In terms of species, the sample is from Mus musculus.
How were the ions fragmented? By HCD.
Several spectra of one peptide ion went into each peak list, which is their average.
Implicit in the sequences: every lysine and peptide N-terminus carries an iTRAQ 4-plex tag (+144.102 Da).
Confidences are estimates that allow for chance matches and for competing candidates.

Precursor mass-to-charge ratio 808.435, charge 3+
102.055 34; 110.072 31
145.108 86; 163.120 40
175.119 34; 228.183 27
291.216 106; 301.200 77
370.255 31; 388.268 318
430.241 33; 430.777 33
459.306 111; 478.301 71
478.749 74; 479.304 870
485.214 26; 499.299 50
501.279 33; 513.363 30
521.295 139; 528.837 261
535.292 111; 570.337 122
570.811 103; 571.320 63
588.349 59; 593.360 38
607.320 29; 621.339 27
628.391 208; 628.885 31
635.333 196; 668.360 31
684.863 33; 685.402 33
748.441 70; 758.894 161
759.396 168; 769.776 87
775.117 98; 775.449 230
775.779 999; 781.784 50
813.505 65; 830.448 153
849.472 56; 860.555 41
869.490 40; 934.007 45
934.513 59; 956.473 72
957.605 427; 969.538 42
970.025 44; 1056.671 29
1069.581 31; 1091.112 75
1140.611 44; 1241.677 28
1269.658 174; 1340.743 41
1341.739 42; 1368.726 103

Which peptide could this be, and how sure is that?
RLVDSDGS[Phospho]LAEVPKEAPK - 0.99

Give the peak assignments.
imm E 102.055 | tag ion 145.108 | y_1 291.216 | y_2-H2O 370.255 | y_2 388.268 | y_5^2 430.777 | y_3 459.306 | b_8-H3PO4^2 478.749 | y_6^2 479.304 | PKE internal 499.299 | b_3 513.363 | y_7^2 528.837 | b_9-H3PO4^2 535.292 | y_4-H2O 570.337 | b_10-H3PO4^2 570.811 | y_4-NH3 571.320 | y_4 588.349 | y_8^2 593.360 | b_4 628.391 | y_9^2 628.885 | b_11-H3PO4^2 635.333 | b_12-H3PO4^2 684.863 | y_12-H3PO4^2 748.441 | parent-H3PO4^3 775.779 | b_6 830.448 | y_14-H3PO4^2 849.472 | y_5 860.555 | b_15-H3PO4^2 934.007 | b_15-H3PO4^2 isotope 934.513 | y_6 957.605 | b_16-H3PO4^2 969.538 | b_16-H3PO4^2 isotope 970.025 | y_7 1056.671 | b_9-H3PO4 1069.581 | b_10-H3PO4 1140.611 | b_11-H3PO4 1269.658 | b_12-H3PO4 1368.726

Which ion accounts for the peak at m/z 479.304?
The ion y_6^2 gives the peak at m/z 479.304; it corresponds to the last 6 residues (PKEAPK), charge 2+.